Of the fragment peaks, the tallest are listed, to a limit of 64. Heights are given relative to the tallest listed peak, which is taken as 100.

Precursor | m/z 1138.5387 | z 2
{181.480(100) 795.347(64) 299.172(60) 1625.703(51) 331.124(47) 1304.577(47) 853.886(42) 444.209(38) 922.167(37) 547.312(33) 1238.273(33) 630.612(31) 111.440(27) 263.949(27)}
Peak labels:
299.172	internal LGQ
331.124	b3+
444.209	b4+
853.886	b16-H2O++
1304.577	b12+
1625.703	b15+
Possible peptides: {"SENLGQGDKPDYFSSVATVVY": "possible"}
Neutral mass: 2275.063 Da

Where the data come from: Source species: Homo sapiens. Experimental condition: strain: HEK293T; material: cells; genotype: overexpression of FLAG-tagged LARS; extract: anti-FLAG affinity purification, in-gel digest of LARS band. Protease for the digest: trypsin. These spectra were measured on Orbitrap Eclipse.